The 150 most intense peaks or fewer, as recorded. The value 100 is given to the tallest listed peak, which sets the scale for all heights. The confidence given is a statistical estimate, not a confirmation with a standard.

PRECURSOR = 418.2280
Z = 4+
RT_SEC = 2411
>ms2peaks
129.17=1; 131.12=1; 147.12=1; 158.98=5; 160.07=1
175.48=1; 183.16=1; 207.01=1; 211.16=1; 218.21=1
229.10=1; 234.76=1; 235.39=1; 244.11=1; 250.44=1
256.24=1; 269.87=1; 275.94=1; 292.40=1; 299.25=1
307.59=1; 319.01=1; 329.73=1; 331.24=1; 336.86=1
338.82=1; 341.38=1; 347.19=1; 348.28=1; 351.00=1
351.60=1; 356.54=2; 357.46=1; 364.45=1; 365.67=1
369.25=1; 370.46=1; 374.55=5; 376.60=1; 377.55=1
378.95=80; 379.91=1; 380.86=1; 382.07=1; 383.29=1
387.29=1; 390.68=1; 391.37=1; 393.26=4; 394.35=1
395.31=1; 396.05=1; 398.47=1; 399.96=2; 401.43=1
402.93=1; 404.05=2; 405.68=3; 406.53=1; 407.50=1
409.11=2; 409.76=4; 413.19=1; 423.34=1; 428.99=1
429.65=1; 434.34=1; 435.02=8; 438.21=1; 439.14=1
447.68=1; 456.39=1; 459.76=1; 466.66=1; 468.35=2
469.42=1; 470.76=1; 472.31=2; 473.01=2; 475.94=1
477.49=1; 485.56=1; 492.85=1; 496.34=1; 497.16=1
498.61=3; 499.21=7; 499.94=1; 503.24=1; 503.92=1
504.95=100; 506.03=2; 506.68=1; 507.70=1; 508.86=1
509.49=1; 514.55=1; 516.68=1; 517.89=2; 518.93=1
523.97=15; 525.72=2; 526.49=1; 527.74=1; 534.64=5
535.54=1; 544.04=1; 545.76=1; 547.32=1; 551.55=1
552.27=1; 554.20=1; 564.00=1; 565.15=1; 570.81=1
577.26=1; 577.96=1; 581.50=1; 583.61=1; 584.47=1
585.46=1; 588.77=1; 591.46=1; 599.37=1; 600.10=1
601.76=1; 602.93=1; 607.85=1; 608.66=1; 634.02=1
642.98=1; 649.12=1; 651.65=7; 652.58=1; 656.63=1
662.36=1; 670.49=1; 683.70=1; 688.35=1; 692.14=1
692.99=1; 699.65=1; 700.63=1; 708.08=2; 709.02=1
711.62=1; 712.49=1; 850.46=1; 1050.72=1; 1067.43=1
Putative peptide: TGPLSFNELKN[+0.9840]HLAK
Match confidence: moderate
Runners-up: TGPLSFN[+0.9840]ELKNHLAK [very low]
These differ only in where the modification sits.
Observed mass: 1668.883 Da
What each peak is, assuming the first: 534.64 y9^2+, 405.68 y10^3+ +F, 651.65 y11^2+ +S, 435.02 y11^3+, 504.95 y13^3+ +PL, 523.97 y14^3+ +G, 158.98 b2 +TG

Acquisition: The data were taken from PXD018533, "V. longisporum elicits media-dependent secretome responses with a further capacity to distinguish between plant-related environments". Organism(s): Verticillium longisporum. The digestion used trypsin. MS/MS on LTQ Orbitrap Velos, fragmentation by CID. Fragment masses are of low resolution, good to about 0.5 m/z.